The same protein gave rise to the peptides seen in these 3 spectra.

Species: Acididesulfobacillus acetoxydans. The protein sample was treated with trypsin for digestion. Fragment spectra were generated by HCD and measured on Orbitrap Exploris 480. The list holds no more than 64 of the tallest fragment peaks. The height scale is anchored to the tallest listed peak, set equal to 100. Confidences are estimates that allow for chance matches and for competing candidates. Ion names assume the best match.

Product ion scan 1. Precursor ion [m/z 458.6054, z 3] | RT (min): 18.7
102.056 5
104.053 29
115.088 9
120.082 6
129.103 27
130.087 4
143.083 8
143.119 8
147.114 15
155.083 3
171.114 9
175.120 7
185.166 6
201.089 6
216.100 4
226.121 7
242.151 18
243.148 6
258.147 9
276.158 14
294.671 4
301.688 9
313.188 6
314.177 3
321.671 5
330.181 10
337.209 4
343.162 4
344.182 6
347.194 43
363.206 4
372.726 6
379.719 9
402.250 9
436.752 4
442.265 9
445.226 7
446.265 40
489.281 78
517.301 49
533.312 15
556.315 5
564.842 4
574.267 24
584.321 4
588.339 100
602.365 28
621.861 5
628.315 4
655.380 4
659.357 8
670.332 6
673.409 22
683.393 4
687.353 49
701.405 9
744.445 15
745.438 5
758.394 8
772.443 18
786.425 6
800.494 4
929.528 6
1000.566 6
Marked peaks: 175.120 y1 +R; 402.250 y3 +QV; 489.281 y4 +S; 602.365 y5 +I; 301.688 y5 2+; 673.409 y6 +A; 337.209 y6 2+; 744.445 y7 +A; 372.726 y7 2+; 363.206 b3 +SKF; 533.312 b5 +IG; 701.405 b7 +PA; 772.443 b8 +A; 683.393 b7-H2O; 226.121 int(GPA); 120.082 immonium F
Best match: SKFIGPAAISQVR
Certainty: firm, 99%
Runners-up: none
Probable co-eluting peptide: MNKAELVAAVAEK [z=3] - 147.114 y1; 276.158 y2; 347.194 y3; 445.226 b4; 446.265 y4; 517.301 y5; 574.267 b5; 588.339 y6; 687.353 b6; 786.425 b7; 800.494 y8

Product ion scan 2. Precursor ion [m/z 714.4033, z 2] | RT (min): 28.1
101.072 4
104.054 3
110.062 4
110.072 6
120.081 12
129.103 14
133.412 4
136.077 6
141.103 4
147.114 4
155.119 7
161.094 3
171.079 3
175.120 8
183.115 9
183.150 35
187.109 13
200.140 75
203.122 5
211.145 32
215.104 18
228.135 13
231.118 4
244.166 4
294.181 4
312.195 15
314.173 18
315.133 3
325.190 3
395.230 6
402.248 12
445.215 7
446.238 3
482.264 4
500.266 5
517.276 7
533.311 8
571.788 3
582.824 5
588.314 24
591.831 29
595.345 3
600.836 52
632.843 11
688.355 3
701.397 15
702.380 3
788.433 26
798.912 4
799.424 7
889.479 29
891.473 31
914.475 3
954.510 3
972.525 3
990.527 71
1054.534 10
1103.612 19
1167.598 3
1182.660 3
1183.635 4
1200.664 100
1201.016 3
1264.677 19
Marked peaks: 175.120 y1 +R; 402.248 y3 +LN; 517.276 y4 +D; 588.314 y5 +A; 701.397 y6 +I; 788.433 y7 +S; 889.479 y8 +T; 990.527 y9 +T; 1103.612 y10 +L; 1200.664 y11 +P; 600.836 y11 2+; 228.135 b2 +NI; 325.190 b3 +P; 972.525 y9-H2O; 1182.660 y11-H2O; 1183.635 y11-NH3; 591.831 y11-H2O 2+; 200.140 a2; 183.150 int(IP-CO); 211.145 int(IP); 294.181 int(PLT-H2O); 312.195 int(PLT)
Best match: NIPLTTSIADLNR
Certainty: firm, 99%
Runners-up: none
Probable co-eluting peptide: DVVMVGSSTPLYPEAFKGSR [z=3] - 215.104 b2; 314.173 b3; 445.215 b4; 891.473 y8; 1054.534 y9; 1264.677 y11

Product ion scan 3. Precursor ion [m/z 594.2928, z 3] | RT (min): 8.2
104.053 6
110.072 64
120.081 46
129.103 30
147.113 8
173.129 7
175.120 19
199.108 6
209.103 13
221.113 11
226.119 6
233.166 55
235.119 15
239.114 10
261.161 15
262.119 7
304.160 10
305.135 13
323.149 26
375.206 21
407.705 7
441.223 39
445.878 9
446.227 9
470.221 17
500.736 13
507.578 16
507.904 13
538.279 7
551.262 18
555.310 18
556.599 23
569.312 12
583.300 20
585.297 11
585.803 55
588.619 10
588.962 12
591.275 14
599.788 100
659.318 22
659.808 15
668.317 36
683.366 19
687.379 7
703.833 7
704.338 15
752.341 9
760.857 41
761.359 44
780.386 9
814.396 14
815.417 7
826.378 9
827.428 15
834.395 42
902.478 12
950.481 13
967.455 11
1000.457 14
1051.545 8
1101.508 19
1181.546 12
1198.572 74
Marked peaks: 175.120 y1 +R; 304.160 y2 +E; 441.223 y3 +H; 221.113 y3 2+; 569.312 y4 +K; 683.366 y5 +N; 814.396 y6 +M; 407.705 y6 2+; 1000.457 y8 +GE; 500.736 y8 2+; 1101.508 y9 +T; 551.262 y9 2+; 1198.572 y10 +P; 599.788 y10 2+; 668.317 y11 2+ +H; 703.833 y12 2+ +A; 760.857 y13 2+ +N; 507.578 y13 3+; 834.395 y14 2+ +F; 556.599 y14 3+; 261.161 b2 +LF; 375.206 b3 +N; 583.300 b5 +AH; 967.455 b9; 1181.546 y10-NH3; 591.275 y10-NH3 2+; 659.318 y11-H2O 2+; 659.808 y11-NH3 2+; 752.341 y13-NH3 2+; 233.166 a2; 588.619 prec-NH3 3+; 199.108 int(PT); 209.103 int(AH); 235.119 int(HP); 262.119 int(FN); 323.149 int(NAH); 104.053 immonium M; 110.072 immonium H; 120.081 immonium F; 761.359 y13 2+ isotope
Best match: LFNAHPTGEMNKHER
Certainty: firm, 99%
Runners-up: none

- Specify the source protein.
  succinate dehydrogenase (DEACI_2531, A0A8S0WZ93).

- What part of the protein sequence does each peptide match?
  SKFIGPAAISQVR (172-184), LFNAHPTGEMNKHER (185-199), NIPLTTSIADLNR (225-237).

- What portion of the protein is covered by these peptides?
  They cover 41 of 250 residues (16%).